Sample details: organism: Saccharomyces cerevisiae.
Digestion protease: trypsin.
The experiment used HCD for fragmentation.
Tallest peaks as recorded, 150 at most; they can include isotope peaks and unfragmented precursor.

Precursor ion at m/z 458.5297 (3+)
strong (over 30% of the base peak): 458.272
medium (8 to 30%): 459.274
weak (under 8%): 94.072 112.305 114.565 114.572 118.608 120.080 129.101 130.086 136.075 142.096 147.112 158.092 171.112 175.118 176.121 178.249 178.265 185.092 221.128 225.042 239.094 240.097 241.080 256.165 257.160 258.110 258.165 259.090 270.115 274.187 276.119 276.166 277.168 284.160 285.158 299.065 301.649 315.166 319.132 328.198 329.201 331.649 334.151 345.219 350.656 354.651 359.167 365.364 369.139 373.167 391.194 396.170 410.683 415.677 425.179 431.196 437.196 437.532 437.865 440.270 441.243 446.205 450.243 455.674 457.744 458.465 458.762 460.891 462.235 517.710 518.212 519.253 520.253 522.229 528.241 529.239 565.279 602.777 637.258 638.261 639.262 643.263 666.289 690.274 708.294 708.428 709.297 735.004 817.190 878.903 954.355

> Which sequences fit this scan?
* SRDYDAM(ox)GADTR (prob. 0.99)

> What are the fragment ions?
y1	175.118
y2	276.166
y3	391.194
y4	462.235
y5	519.253
y6	666.289
b3	359.167
b4	522.229
b5	637.258
b5++	319.132
b6	708.294
b6++	354.651
y1-NH3	158.092
p-CH4SO+++	437.196
Imm-Y	136.075
y1 isotope	176.121
y2 isotope	277.168
p-CH4SO+++ isotope	437.532
p-CH4SO+++ 2nd isotope	437.865
y5 isotope	520.253
b5 isotope	638.261
b5 2nd isotope	639.262
b6 isotope	709.297